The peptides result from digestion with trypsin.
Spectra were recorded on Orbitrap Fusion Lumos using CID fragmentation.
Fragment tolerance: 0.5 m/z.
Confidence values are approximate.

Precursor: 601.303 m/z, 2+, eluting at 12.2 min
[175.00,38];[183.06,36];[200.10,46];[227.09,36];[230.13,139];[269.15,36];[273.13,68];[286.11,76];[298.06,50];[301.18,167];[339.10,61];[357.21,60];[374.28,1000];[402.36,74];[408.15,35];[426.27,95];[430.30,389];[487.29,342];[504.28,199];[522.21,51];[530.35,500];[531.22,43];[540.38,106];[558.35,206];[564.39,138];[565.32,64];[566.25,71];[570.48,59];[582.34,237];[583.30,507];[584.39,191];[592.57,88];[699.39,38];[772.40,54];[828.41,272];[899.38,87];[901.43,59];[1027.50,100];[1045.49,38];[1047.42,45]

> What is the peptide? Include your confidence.
(tmt)-AEGDPEAQR
Confidence: secure, 99%

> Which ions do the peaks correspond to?
m/z 374.28: y3
m/z 583.30: y5-NH3
m/z 430.30: b2
m/z 487.29: b3
m/z 828.41: b6
m/z 582.34: y5-H2O
m/z 584.39: y5-NH3 isotope
m/z 301.18: b1
m/z 1027.50: b8
m/z 592.57: prec-H2O++
m/z 899.38: b7
m/z 286.11: y2-NH3
m/z 402.36: a2
m/z 273.13: a1
m/z 357.21: y3-NH3
m/z 901.43: y8
m/z 772.40: y7
m/z 699.39: b5
m/z 175.00: y1

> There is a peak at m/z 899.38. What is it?
At m/z 899.38 the ion is b7, which denotes the first 7 residues (AEGDPEA), charge 1+.

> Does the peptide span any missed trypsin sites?
Zero missed sites.

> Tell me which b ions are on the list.
b1, b2, b3, b5, b6, b7 and b8.

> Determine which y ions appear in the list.
y1, y3, y7 and y8.